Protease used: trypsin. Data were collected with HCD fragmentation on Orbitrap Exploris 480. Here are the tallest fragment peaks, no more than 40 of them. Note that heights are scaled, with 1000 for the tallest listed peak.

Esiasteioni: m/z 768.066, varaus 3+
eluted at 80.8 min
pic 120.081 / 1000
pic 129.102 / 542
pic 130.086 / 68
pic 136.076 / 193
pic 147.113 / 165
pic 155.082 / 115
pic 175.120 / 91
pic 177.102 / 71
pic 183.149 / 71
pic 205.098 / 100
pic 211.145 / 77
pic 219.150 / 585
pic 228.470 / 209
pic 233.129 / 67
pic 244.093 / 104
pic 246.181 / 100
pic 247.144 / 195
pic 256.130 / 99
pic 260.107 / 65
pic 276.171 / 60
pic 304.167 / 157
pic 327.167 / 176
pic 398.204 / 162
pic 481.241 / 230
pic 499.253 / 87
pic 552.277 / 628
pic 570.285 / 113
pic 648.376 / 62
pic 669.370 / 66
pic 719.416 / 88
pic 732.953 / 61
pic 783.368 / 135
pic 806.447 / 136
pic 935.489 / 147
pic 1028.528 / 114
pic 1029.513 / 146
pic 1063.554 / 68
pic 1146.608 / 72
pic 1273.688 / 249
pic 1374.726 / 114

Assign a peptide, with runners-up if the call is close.
VFGFDSFKTPLQESATMAVVK 0.99

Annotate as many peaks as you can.
120.081 = imm(F) | 129.102 = y1-H2O | 130.086 = y1-NH3 | 147.113 = y1 | 177.102 = int(FG-CO) | 183.149 = int(PL-CO) | 205.098 = int(FG) | 211.145 = int(PL) | 219.150 = a2 | 246.181 = y2 | 247.144 = b2 | 276.171 = a3 | 304.167 = b3 | 648.376 = y6 | 719.416 = y7 | 806.447 = y8 | 935.489 = y9 | 1028.528 = y19^2+ | 1029.513 = b9 | 1063.554 = y10 | 1273.688 = y12 | 1374.726 = y13

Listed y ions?
y1, y2, y6, y7, y8, y9, y10, y12, y13 and y19.

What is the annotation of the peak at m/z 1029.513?
m/z 1029.513 is labelled b9, which refers to the first 9 residues (VFGFDSFKT), charge 1+.